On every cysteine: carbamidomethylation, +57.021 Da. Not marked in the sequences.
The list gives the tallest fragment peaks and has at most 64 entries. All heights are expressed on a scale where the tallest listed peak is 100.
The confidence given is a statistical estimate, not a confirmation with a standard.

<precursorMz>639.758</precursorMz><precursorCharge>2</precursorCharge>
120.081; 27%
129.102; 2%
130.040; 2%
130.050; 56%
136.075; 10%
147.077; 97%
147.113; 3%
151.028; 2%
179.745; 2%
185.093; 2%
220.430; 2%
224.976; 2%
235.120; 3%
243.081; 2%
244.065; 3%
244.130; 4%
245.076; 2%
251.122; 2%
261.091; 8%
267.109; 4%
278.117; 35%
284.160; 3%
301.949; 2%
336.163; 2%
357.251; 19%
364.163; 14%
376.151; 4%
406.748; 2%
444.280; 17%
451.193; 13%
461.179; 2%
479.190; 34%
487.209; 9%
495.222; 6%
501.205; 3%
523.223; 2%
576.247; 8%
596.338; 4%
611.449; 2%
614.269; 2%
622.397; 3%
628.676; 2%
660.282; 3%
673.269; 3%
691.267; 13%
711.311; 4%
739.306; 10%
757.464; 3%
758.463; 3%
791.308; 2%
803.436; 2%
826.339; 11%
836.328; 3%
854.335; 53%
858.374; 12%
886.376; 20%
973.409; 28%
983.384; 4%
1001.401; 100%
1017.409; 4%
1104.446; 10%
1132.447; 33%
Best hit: DPEHPDYFMQ (98%)
PTMs: none
Chemical formula: C57H75N13O19S
Calculated monoisotopic mass: 1277.5023 Da
Matched intensity: 79%
Bonds covered: 6 of 9
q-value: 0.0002
Measured neutral mass: 1277.501 Da
Order taken from the database: D1-H4
Marked peaks: immonium F at 120.081; y1-17 at 130.050; immonium Y at 136.075; y1 at 147.077; a2 at 185.093; int. HP at 235.120; y2-17 at 261.091; int. EH at 267.109; y2 at 278.117; int. PEH at 364.163; int. PDY at 376.151; a4 at 451.193; b4-18 at 461.179; b4 at 479.190; b8^2 at 501.205; int. PDYF at 523.223; b5 at 576.247; b6 at 691.267; int. PEHPDY at 739.306; a7 at 826.339; b7-18 at 836.328; b7 at 854.335; a8 at 973.409; b8-18 at 983.384; b8 at 1001.401; a9 at 1104.446; b9 at 1132.447

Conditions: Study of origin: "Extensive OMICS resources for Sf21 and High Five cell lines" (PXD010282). Species in the dataset: Spodoptera frugiperda and Trichoplusia ni. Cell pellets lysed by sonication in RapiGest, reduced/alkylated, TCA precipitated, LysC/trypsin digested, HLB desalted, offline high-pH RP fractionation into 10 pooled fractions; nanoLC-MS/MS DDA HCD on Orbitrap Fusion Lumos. Recorded for this sample: strain: High Five; material: cells; extract: tryptic peptides, high pH reversed-phase prefractionated; method: MaxQuant Andromeda peak list, HCD FTMS. Digestion of the proteins employed trypsin. Fragments with a clear isotope pattern were recalculated as singly charged ions.